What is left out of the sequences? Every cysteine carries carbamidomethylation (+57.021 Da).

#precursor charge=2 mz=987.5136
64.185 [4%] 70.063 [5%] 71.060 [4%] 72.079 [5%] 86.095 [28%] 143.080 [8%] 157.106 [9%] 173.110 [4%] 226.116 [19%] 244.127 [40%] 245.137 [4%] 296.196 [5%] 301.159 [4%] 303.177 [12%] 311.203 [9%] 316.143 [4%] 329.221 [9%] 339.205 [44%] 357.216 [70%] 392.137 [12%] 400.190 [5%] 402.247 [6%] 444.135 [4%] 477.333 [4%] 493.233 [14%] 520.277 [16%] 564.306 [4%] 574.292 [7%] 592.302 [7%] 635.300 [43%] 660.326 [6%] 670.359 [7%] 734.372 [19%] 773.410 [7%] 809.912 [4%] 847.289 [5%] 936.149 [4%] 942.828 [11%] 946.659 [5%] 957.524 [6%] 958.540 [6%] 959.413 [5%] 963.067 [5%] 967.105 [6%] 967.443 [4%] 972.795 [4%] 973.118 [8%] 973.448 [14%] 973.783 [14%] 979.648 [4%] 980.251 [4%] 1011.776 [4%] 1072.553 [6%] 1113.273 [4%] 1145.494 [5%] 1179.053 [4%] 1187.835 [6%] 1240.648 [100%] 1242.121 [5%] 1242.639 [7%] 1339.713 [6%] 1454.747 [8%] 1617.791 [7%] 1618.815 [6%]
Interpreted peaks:
Imm-P: 70.06
Imm-V: 72.08
Imm-L/I: 86.10
b(1): 143.08
y(1)-H2O: 157.11
b(2)-H2O: 226.12
b(2): 244.13
y(3): 303.18
a(3): 329.22
b(3)-H2O: 339.21
b(3): 357.22
y(4): 402.25
b(4): 520.28
b(5): 635.30
y(6): 660.33
y(13)++: 670.36
b(6): 734.37
y(7): 773.41
y(9): 957.52
y(10): 1072.55
y(12): 1240.65
y(13): 1339.71
y(14): 1454.75
y(15): 1617.79
Candidate sequences:
1. [Carbamyl]-VTIYDVPADALIEEVAGR (good)
Mods: carbamylation on the N-terminus
Calculated mass: 1973.0106 Da
Backbone bonds with an ion: 12 of 17
Protein match: Small ribosomal subunit protein eS19 (rps19R, I3R5X7)
Protein positions: 2-19
Measured neutral mass: 1973.013 Da

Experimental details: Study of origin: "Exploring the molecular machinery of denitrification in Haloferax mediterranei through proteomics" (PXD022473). The sample derives from Haloferax mediterranei ATCC 33500. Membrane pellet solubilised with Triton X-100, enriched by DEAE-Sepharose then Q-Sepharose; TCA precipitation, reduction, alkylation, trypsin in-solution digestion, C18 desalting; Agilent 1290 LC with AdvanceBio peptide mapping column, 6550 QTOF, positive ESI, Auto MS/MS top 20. Conditions of this sample: strain: R-4 (ATCC 33500); material: membrane fraction (detergent micelles); genotype: wild type; treatment: anaerobic with 50 mM nitrate (denitrifying); time: 6 days anaerobic incubation; medium: 20% salt water with 0.5% yeast extract; extract: Triton X-100 solubilised membrane proteins; method: reversed-phase peptide LC, positive ESI QTOF, Auto MS/MS. Digestion protease: trypsin. Fragmentation by CID.